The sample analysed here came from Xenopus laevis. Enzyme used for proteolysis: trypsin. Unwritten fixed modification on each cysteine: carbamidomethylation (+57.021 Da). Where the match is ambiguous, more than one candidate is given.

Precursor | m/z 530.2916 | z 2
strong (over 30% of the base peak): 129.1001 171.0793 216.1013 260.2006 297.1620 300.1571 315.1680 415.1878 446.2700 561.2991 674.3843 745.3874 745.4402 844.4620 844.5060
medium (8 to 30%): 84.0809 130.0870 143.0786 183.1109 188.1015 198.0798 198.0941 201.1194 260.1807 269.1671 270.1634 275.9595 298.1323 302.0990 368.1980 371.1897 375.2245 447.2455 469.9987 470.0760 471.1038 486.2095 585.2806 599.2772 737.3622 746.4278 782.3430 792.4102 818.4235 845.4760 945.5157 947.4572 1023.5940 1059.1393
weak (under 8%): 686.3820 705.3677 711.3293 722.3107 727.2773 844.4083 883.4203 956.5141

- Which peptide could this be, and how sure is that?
  1. NTVALDADIK, probability 99%

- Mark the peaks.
  260.2006 y2
674.3843 y6
844.4620 y8
561.2991 y5
297.1620 b3-18
415.1878 int(LDAD)
300.1571 int(ALD)
216.1013 b2
446.2700 y4
745.3874 y7
315.1680 b3
129.1001 y1-18
188.1015 a2
198.0941 b2-18
302.0990 int(DAD)
84.0809 imm. K-17
845.4760 y8+i
368.1980 b4-18
130.0870 y1-17
375.2245 y3
298.1323 b3-17
782.3430 b8-18
945.5157 y9

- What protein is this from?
  Very low-density lipoprotein receptor isoform X1 (vldlr.L, A0A1L8HY46), residues 469 to 478; the same sequence is also encoded elsewhere (other genes: 2).